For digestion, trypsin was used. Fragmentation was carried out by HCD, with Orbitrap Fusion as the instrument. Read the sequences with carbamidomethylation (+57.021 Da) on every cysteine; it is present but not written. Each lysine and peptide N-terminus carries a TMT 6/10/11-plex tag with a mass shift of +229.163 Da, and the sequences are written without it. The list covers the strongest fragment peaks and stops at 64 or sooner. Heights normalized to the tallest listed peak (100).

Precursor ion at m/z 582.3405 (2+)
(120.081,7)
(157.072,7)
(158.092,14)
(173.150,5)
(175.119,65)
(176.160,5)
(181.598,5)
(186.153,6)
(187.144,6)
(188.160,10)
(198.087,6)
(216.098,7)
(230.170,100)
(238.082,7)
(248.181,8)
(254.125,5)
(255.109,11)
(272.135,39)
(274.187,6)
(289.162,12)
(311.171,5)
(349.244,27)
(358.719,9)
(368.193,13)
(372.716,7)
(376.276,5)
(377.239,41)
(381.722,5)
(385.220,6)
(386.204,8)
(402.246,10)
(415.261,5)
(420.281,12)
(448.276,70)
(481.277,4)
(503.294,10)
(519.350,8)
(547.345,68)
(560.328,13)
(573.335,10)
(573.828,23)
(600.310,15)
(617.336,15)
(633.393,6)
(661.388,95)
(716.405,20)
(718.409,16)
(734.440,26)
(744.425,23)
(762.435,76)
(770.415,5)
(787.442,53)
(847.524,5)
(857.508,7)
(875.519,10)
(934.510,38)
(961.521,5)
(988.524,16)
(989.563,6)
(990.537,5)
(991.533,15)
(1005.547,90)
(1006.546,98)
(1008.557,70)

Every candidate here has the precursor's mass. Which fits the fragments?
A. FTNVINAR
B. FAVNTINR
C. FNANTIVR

B, namely FAVNTINR. Totals of matched b and y ions: 4 for A, 14 for B and 5 for C.

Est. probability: 0.99
Matched peaks: 230.17 intact tag, 661.39 b4, 762.44 b5, 448.28 b2, 547.35 b3, 175.12 y1, 787.44 y7, 377.24 b1, 272.14 y2-NH3, 349.24 a1, 734.44 a5, 573.83 precursor-NH3 2+, 744.43 b5-H2O, 716.41 y6, 600.31 y5-NH3, 617.34 y5, 158.09 y1-NH3, 420.28 a2, 289.16 y2, 402.25 y3, 875.52 b6, 573.34 precursor-H2O 2+, 503.29 y4, 519.35 a3, 386.20 internal-AVNT, 216.10 internal-NT, 120.08 imm. F, 857.51 b6-H2O, 633.39 a4, 198.09 internal-NT-H2O, 989.56 b7, 385.22 y3-NH3, 847.52 a6, 770.42 y7-NH3